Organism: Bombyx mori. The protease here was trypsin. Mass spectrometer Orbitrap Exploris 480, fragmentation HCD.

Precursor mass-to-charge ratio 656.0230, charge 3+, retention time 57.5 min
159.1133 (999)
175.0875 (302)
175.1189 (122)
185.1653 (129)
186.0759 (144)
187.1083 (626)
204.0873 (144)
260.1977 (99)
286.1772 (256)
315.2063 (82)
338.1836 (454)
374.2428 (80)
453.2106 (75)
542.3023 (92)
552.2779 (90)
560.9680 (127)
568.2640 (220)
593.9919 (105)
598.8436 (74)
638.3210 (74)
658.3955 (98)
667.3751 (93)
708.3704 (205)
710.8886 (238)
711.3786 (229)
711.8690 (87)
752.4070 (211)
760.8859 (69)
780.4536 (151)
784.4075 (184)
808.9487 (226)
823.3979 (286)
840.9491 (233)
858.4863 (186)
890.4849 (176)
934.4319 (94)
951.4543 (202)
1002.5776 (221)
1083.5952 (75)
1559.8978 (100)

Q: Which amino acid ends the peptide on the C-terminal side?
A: K (lysine).

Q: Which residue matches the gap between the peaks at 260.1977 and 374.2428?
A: Gap: 114.0451 | Match: asparagine (N) | Residue mass: 114.0429

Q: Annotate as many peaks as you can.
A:
159.1133  a2
187.1083  b2
338.1836  int. SHL
286.1772  b3
710.8886  y13^2
840.9491  y15^2
808.9487  y15-CH4SO^2
752.4070  y14-CH4SO^2
858.4863  y16-CH4SO^2
784.4075  y14^2
890.4849  y16^2
560.9680  y15^3
593.9919  y16^3
260.1977  y2
658.3955  y6
667.3751  y12^2
542.3023  y10^2
374.2428  y3
1083.5952  y10
598.8436  y11^2

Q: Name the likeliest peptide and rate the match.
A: SVVLM[+15.9949]SHLGRPDGQVNLK
Assignment confidence: 0.99
Could also be: n/a